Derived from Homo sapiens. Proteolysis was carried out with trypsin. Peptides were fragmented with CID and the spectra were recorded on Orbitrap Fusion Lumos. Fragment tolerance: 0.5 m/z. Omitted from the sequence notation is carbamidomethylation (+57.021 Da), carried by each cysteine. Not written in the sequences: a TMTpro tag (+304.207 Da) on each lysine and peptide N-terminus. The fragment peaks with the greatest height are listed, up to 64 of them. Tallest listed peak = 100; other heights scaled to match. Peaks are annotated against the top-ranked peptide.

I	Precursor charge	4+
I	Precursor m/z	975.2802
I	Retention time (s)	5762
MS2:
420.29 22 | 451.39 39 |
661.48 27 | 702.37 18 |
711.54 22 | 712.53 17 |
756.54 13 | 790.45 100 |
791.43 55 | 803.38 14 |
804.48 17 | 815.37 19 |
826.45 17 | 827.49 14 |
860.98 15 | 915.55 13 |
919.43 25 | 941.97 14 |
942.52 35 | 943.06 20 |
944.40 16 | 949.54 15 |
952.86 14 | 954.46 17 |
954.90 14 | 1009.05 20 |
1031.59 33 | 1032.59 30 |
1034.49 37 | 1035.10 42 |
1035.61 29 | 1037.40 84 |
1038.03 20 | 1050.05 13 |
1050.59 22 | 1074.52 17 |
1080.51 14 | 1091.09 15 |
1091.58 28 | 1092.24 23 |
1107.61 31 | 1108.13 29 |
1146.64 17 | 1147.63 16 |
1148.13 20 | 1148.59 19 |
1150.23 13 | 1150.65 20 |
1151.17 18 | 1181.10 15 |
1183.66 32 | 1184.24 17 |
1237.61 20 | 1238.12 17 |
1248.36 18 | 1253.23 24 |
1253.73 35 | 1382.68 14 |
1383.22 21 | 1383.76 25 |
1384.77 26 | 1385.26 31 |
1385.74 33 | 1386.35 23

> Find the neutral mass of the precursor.
Neutral mass: 3897.092 Da; formula: (m/z − 1.00728) × 4.

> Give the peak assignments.
451.39 (y1 +K), 915.55 (y5), 1091.58 (y14^2), 1148.13 (y15^2 +L), 1183.66 (y16^2 +A), 420.29 (b1 +D), 661.48 (b4 +AGI), 790.45 (b5 +E), 944.40 (b7 +PG), 1150.23 (b27^3), 791.43 (b5 M+1)

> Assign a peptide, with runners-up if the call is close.
1. DAGIEPGPDTYLALLNAYAEKGDIDHVK | 99%

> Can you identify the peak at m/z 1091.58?
You are looking at y14^2 at m/z 1091.58, which corresponds to the last 14 residues (LNAYAEKGDIDHVK), charge 2+.

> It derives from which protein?
Leucine-rich PPR motif-containing protein, mitochondrial (LRPPRC, P42704), residues 260 to 287.

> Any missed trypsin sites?
Number missed: 1, directly after K21.

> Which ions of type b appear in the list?
b1, b4, b5, b7 and b27.